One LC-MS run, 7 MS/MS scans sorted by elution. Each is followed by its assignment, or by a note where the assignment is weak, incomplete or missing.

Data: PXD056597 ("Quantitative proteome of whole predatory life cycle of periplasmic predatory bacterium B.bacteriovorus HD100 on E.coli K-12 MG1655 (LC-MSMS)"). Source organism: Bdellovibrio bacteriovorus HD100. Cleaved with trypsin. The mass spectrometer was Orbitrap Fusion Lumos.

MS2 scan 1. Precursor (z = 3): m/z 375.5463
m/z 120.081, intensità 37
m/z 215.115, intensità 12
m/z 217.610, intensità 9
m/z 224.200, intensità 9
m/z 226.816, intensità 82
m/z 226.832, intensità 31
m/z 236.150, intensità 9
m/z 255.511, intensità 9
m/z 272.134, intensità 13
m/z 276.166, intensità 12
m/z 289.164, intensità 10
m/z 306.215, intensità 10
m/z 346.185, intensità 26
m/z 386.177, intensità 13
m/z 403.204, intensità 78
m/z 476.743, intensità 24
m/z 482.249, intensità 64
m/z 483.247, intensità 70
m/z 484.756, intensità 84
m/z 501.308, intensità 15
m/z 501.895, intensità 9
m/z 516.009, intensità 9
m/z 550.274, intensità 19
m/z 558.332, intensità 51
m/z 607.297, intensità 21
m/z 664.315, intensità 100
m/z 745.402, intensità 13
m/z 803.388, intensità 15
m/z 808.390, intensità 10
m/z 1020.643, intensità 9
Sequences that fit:
1. [TMTpro]-RGGFGGGGR [0.99]
Modified residues: a TMTpro tag on the N-terminus | Mass error: -0.1 ppm | Source protein: RNA-binding protein (rbp, Q6MQW4) | Residues: 108-116 | Neutral mass: 1123.617 Da | Residues the ladder does not order: G7-R9
Identified fragments: y8 664.32, y5 403.20, b3-17 558.33, imm. F 120.08, y4 346.19, y7 607.30, y6 550.27, b2-17 501.31, y5-17 386.18, y3-17 272.13, y2-17 215.12, y3 289.16

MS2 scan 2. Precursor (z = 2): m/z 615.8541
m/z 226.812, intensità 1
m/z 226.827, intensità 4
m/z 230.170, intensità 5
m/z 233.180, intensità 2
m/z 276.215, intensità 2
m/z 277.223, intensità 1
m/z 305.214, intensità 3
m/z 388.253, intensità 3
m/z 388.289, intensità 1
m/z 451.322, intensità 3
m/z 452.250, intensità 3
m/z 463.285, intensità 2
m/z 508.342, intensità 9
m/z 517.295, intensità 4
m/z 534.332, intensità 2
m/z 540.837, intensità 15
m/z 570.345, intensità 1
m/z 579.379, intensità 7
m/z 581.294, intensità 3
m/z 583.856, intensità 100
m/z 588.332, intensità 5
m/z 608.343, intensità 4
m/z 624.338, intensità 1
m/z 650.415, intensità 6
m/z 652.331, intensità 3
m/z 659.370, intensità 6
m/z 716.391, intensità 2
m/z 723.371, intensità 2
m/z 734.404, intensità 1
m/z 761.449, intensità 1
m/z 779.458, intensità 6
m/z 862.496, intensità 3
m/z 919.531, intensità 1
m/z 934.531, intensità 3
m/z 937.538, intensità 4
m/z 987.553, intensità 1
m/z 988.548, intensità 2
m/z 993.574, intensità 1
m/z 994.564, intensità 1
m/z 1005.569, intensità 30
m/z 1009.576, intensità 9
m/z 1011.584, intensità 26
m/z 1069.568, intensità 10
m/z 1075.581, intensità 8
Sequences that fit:
1. [Acetyl]-LGIDNPQK[TMTpro] [0.25]
Neutral mass: 1229.694 Da
Identified fragments: y2 579.38, intact tag 305.21, y1 451.32, b6 652.33, a6 624.34

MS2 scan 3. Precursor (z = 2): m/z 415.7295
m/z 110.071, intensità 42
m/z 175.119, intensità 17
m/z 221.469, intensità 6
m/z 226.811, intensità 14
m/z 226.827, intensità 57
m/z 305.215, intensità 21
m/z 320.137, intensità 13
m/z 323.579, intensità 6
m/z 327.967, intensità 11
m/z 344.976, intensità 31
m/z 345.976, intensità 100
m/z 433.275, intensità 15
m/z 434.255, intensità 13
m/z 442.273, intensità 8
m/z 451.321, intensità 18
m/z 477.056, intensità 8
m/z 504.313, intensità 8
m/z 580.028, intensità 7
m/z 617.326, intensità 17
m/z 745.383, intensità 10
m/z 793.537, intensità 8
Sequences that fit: not identified
Neutral mass: 829.444 Da

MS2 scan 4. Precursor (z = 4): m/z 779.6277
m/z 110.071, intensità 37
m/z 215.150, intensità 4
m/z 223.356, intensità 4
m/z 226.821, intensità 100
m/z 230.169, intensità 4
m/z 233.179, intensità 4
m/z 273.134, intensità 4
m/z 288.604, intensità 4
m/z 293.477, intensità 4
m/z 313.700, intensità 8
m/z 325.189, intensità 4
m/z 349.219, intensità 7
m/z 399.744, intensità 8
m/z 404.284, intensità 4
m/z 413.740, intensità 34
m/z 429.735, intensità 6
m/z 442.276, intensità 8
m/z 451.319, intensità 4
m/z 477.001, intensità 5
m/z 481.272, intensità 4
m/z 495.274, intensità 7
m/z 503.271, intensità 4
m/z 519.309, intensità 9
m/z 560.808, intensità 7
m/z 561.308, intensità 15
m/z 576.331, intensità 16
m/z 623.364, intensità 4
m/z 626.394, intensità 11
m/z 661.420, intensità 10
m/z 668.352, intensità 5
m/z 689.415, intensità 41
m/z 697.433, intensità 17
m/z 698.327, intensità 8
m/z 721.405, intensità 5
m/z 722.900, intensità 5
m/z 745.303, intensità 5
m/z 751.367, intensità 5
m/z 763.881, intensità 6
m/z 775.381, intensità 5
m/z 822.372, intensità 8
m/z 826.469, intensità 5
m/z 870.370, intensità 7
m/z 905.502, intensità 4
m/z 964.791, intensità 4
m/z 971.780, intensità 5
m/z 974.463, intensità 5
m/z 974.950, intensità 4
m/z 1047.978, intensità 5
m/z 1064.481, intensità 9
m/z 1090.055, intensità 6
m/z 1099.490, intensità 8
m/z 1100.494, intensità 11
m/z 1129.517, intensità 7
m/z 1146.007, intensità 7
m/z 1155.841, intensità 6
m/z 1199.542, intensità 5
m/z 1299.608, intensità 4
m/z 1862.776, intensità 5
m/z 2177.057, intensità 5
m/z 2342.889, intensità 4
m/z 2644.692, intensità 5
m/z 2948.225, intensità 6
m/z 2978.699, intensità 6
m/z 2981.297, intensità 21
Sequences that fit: no peptide assigned
Neutral mass: 3114.482 Da

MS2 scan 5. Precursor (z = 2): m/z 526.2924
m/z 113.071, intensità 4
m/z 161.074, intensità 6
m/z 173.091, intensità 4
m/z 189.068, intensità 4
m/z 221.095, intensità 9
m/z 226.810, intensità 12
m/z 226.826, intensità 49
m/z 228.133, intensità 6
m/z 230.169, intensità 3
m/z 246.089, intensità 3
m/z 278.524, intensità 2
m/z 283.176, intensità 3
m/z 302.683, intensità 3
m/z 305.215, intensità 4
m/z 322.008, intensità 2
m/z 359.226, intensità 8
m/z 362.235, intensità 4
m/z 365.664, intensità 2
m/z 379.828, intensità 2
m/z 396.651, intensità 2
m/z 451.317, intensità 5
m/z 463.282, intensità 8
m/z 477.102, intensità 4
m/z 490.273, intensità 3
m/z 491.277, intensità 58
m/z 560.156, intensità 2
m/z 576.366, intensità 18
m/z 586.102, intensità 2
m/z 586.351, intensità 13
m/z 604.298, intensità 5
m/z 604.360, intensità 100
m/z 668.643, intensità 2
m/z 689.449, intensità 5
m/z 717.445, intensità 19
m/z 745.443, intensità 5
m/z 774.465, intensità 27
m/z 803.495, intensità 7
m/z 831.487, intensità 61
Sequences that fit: no reliable match
Neutral mass: 1050.570 Da

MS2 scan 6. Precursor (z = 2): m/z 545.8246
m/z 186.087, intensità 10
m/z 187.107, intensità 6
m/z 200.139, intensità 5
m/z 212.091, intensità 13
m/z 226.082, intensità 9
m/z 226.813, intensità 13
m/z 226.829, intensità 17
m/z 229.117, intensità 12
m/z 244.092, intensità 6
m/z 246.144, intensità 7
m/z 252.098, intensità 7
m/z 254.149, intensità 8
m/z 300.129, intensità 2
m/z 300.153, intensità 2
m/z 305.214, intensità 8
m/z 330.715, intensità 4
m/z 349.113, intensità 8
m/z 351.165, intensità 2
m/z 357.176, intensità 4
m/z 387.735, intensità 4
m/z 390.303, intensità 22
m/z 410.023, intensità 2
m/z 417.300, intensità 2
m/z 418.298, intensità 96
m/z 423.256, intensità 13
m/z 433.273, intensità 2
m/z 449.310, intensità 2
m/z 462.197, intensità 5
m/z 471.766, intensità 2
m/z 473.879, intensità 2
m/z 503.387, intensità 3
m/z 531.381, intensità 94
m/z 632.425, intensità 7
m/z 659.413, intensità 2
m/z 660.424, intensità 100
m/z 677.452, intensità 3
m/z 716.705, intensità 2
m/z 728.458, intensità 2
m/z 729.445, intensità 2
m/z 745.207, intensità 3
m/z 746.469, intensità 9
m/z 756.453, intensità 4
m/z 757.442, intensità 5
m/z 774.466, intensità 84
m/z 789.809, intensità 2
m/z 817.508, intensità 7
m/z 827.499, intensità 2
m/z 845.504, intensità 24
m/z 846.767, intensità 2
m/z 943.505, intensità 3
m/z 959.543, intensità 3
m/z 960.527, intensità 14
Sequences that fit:
1. [TMTpro]-ILENANL [0.85]
Modified residues: a TMTpro tag on the N-terminus | Mass error: -0.7 ppm | Source protein: 7-methyl-GTP pyrophosphatase (Bd2448, Q6MKE8) | Residues: 183-189 | Neutral mass: 1089.635 Da | Residues the ladder does not order: none
Identified fragments: b3 660.42, b1 418.30, b2 531.38, b4 774.47, b5 845.50, a1 390.30, y2-17 229.12, internal NA 186.09, a4 746.47, internal EN-18 226.08, intact tag 305.21, y2 246.14, a3 632.43, a5 817.51, internal EN 244.09, b4-17 757.44, internal LEN 357.18, b4-18 756.45, a2 503.39, b6 959.54, b5-18 827.50, y3-17 300.15, internal NAN 300.13

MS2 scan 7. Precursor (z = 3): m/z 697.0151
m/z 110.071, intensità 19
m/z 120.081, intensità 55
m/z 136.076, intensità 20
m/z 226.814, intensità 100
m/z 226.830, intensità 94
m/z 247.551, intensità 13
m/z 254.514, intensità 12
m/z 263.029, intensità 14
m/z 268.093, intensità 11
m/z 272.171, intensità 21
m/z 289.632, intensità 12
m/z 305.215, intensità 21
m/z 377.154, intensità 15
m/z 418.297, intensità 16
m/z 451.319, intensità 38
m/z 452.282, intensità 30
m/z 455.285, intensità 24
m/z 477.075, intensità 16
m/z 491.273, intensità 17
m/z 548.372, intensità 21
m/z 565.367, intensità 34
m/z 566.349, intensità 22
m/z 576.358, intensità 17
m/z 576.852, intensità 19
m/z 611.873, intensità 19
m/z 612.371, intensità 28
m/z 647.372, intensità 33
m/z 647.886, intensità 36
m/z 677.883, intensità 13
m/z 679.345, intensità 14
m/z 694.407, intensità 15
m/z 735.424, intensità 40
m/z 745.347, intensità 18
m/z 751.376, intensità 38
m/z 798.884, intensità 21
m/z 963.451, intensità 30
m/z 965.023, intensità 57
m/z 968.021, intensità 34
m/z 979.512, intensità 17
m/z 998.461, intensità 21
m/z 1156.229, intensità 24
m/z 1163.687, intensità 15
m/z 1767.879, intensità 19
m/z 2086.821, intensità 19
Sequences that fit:
1. [TMTpro]-FLENGNFPDGEYINR [0.85]
Modified residues: a TMTpro tag on the N-terminus | Mass error: -0.1 ppm | Source protein: Phosphatidate phosphatase APP1 catalytic domain-containing protein (Bd1959, Q6MLP8) | Residues: 89-103 | Neutral mass: 2088.023 Da | Residues the ladder does not order: N4-N6, P8-D9, G10-R15
Identified fragments: imm. F 120.08, y6 751.38, b2 565.37, y8 963.45, b1 452.28, intact tag 305.22, imm. Y 136.08, b6 979.51, b3 694.41